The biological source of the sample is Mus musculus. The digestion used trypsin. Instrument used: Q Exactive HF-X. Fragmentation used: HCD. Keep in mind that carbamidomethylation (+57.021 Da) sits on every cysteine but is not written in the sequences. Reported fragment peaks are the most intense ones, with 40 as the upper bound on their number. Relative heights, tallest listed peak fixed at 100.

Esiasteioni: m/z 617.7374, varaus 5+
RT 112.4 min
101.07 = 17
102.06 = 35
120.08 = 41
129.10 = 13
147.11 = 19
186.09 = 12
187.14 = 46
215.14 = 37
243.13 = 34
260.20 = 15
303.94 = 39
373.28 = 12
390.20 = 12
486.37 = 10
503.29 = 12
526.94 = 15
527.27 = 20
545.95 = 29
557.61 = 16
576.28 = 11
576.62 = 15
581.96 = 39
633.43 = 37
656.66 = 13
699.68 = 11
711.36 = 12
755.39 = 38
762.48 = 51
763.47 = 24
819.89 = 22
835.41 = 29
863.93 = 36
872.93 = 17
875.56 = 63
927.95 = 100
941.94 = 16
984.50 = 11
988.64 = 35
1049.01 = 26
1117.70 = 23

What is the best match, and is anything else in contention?
TLEGGRKPLHYAADCGQLEILEFLLLK
Posterior probability: 0.99

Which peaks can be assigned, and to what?
147.11: y1 | 260.20: y2 | 373.28: y3 | 187.14: y3^2 | 486.37: y4 | 633.43: y5 | 762.48: y6 | 875.56: y7 | 988.64: y8 | 1117.70: y9 | 215.14: b2 | 755.39: b14^2 | 835.41: b15^2 | 863.93: b16^2 | 576.28: b16^3 | 927.95: b17^2 | 984.50: b18^2 | 656.66: b18^3 | 1049.01: b19^2 | 699.68: b19^3 | 129.10: y1-H2O | 186.09: internal GQ | 243.13: internal LE | 390.20: internal LEF | 503.29: internal ILEF | 101.07: immonium Q | 102.06: immonium E | 120.08: immonium F | 576.62: b16^3 iso1

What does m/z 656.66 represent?
m/z 656.66: b18^3, the first 18 residues (TLEGGRKPLHYAADCGQL), charge 3+.

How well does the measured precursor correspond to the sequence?
A theoretical m/z of 617.7368 puts the error at +0.9 ppm.

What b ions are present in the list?
b2, b14, b15, b16, b17, b18 and b19.

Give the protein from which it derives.
Myotrophin (Mtpn, P62774), residues 31 to 57.